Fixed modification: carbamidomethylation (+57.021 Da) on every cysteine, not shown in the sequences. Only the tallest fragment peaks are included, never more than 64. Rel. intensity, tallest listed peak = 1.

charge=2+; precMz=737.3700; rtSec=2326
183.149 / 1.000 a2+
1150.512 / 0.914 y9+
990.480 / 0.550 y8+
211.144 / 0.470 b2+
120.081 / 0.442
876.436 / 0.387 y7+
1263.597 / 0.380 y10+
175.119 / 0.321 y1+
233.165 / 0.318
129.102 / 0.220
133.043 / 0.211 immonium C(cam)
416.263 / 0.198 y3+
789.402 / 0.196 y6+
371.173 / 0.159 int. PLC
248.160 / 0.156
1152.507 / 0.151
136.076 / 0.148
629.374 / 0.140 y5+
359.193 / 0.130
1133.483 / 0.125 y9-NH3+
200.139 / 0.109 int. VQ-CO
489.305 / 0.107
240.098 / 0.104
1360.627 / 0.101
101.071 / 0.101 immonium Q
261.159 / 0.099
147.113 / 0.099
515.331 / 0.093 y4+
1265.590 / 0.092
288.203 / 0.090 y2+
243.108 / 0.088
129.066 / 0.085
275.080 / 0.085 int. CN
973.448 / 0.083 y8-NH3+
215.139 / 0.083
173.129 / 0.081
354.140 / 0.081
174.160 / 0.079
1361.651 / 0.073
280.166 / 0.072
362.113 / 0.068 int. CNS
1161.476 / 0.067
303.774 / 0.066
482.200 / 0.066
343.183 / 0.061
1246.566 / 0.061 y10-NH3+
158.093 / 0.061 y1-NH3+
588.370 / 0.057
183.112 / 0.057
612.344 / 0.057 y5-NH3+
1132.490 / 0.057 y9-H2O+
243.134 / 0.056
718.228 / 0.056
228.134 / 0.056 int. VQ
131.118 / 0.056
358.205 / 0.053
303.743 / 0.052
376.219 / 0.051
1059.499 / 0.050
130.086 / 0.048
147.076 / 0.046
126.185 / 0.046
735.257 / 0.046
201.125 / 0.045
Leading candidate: IPLCNSCNVQIR
Certainty: very strong, 99%
Modifications: only the fixed ones; Chemical formula: C60H104N20O19S2; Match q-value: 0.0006; Protein: PDZ and LIM domain protein Zasp (Zasp52, A1ZA47); Position in protein: 2017-2028; Species: Drosophila melanogaster; Observed mass: 1472.725 Da; Stretches of unproven order: I1-P2

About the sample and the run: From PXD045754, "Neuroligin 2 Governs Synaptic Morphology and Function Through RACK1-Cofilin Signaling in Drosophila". The sample analysed here came from Drosophila melanogaster. Sample conditions: extract: affinity pull-down. Proteins were subjected to digestion with trypsin. Mass spectrometer: Q Exactive. Fragmentation method: HCD.